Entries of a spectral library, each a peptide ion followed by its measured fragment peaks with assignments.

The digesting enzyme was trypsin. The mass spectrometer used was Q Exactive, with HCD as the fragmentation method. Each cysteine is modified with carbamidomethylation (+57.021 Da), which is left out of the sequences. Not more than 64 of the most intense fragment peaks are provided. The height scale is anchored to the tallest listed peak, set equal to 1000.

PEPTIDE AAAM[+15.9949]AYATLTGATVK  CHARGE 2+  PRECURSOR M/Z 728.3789
[115.087, 266] [a2]
[127.087, 88]
[129.102, 320] [y1-18]
[130.086, 154] [y1-17]
[136.076, 206] [Y immonium]
[138.055, 590]
[141.066, 84] [internal TG-18]
[143.081, 667] [b2]
[147.113, 319] [y1]
[155.081, 177]
[159.076, 158] [internal TG]
[169.097, 267]
[169.133, 136]
[173.128, 99] [internal TV-28]
[187.071, 163]
[191.085, 235] [internal AM[+15.9949]-28]
[197.128, 103]
[201.123, 169] [internal TV]
[202.053, 275]
[204.134, 250]
[214.119, 1000] [b3]
[219.080, 923] [internal AM[+15.9949]]
[226.119, 149]
[240.134, 93]
[246.181, 177] [y2]
[269.161, 128]
[285.156, 88]
[286.140, 143]
[290.117, 735] [internal AAM[+15.9949]]
[297.156, 93] [b4-64]
[313.150, 116]
[315.166, 135]
[316.132, 103]
[318.112, 283]
[318.144, 98]
[333.177, 121]
[347.229, 281] [y3]
[361.154, 647] [b4]
[368.193, 327] [b5-64]
[382.142, 192] [internal M[+15.9949]AY]
[387.169, 171]
[404.196, 164] [a5]
[418.266, 121] [y4]
[432.192, 296] [b5]
[432.247, 83]
[453.181, 94] [internal AM[+15.9949]AY]
[475.287, 339] [y5]
[479.195, 96]
[524.218, 84]
[531.257, 199] [b6-64]
[550.233, 97]
[567.259, 84] [a6]
[576.335, 416] [y6]
[588.335, 98]
[595.255, 109] [b6]
[625.342, 86]
[689.419, 257] [y7]
[696.381, 195] [prec-64^2+]
[790.467, 542] [y8]
[806.433, 211]
[861.504, 906] [y9]
[1006.556, 105] [y10-18]
[1024.567, 822] [y10]
[1095.604, 770] [y11]
Certainty: very high

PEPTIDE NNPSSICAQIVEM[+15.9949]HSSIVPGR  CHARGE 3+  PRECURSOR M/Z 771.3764
[167.045, 118]
[167.081, 50] [internal PS-18]
[170.056, 44]
[175.119, 105] [y1]
[184.072, 307]
[185.092, 99] [internal PS]
[195.040, 162]
[200.103, 56] [internal AQ]
[201.098, 90] [a2]
[212.067, 243] [b2-17]
[229.093, 318] [b2]
[232.075, 61] [internal CA]
[254.113, 187] [internal PSS-18]
[272.124, 124] [internal PSS]
[309.119, 144] [b3-17]
[312.167, 82] [y3-17]
[326.145, 51] [b3]
[329.193, 1000] [y3]
[339.202, 53]
[357.213, 90]
[360.133, 214] [internal CAQ]
[367.198, 93]
[379.125, 45]
[396.152, 63] [b4-17]
[426.737, 54] [y8^2+]
[428.261, 279] [y4]
[447.162, 71]
[448.144, 49]
[465.172, 73]
[473.217, 98] [internal ICAQ]
[500.256, 46] [y9^2+]
[541.345, 72] [y5]
[614.312, 87] [y11^2+]
[628.378, 180] [y6]
[670.854, 82] [y12^2+]
[674.013, 83]
[689.678, 59]
[695.347, 184] [y19^3+]
[695.681, 261] [y19^3+ iso1]
[715.409, 292] [y7]
[726.376, 43] [y13-17^2+]
[726.872, 62] [y13-17^2+ iso1]
[744.329, 48]
[818.417, 87] [y15-64^2+]
[850.416, 193] [y15^2+]
[852.469, 176] [y8]
[906.959, 44] [y16^2+]
[907.462, 73] [y16^2+ iso1]
[918.479, 49] [y17-64^2+]
[935.507, 89] [y9-64]
[950.475, 76] [y17^2+]
[962.497, 44]
[993.991, 52] [y18^2+]
[994.491, 96] [y18^2+ iso1]
[999.505, 85] [y9]
[1010.518, 70] [y19-64^2+]
[1042.516, 103] [y19^2+]
[1043.020, 171] [y19^2+ iso1]
[1064.550, 116] [y10-64]
[1128.548, 133] [y10]
[1163.619, 169] [y11-64]
[1227.618, 172] [y11]
[1276.701, 67] [y12-64]
[1340.704, 73] [y12]
Certainty: very high